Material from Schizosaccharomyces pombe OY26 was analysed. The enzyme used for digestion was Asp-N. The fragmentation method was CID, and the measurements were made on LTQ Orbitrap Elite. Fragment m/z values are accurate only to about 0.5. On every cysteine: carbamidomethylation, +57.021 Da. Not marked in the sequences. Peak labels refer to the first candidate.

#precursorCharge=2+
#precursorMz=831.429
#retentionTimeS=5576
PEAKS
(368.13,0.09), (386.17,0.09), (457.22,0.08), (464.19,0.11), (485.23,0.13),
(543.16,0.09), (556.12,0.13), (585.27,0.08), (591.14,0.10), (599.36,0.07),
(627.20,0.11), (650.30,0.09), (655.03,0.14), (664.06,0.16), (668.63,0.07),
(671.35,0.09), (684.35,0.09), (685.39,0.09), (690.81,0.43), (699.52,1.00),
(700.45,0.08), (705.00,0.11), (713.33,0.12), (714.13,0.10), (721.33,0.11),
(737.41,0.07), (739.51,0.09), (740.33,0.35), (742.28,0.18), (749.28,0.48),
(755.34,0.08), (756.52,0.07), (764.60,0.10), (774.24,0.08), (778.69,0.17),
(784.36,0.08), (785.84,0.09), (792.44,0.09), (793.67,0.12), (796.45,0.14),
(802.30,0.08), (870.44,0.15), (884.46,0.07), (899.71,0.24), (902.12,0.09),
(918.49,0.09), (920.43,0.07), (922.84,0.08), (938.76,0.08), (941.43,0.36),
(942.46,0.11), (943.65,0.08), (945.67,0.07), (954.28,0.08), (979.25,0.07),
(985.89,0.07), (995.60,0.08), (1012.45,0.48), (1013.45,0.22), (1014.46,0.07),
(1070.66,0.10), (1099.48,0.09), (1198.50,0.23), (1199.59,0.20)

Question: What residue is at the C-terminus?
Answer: Phenylalanine (F).

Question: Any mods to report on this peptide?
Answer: No, none.

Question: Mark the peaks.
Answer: 464.19 y4+, 650.30 y6+, 721.33 y7+, 792.44 y8+, 920.43 y10+, 543.16 b5+, 671.35 b6+, 742.28 b7+, 870.44 b9+, 941.43 b10+, 1012.45 b11+, 1099.48 b12+, 1198.50 b13+, 699.52 b15++, 749.28 b16++, 386.17 a4+, 942.46 b10+ isotope, 1013.45 b11+ isotope, 1199.59 b13+ isotope

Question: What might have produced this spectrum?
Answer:
1) DINAEKAAGAASVQAVF | 99%

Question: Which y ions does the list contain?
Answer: y4, y6, y7, y8 and y10.

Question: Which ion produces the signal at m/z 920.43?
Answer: Ion y10+ is the peak at m/z 920.43: the last 10 residues (AGAASVQAVF), charge 1+.